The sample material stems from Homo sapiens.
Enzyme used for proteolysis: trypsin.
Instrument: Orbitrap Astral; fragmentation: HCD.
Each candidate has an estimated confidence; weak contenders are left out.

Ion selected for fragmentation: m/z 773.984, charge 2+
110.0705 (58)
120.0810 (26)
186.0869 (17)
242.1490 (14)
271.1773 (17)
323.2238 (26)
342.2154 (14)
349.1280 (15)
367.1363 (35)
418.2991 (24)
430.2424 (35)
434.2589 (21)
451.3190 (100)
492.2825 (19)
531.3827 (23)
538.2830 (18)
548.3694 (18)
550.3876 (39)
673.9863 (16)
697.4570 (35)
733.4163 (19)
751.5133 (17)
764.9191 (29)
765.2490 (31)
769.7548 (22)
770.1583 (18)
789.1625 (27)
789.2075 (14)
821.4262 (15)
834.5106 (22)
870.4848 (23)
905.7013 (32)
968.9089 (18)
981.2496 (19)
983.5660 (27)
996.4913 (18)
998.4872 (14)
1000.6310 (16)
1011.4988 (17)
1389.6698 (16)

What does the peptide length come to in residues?
The peptide has 7 residues.

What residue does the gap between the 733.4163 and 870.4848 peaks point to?
The observed gap, 137.0685, agrees with the residue mass of histidine (H), 137.0589.

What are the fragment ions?
451.3190,y1
1000.6310,y5
434.2589,b1
733.4163,b3
870.4848,b4
983.5660,b5
492.2825,b5^2
110.0705,immonium H

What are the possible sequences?
[+304.2071]-EIWHLLK[+304.2071]
Estimated probability: 0.99

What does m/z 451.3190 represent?
Assignment for m/z 451.3190: y1, i.e. the last residue (K), charge 1+.

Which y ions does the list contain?
y1 and y5.

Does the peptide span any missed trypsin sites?
None.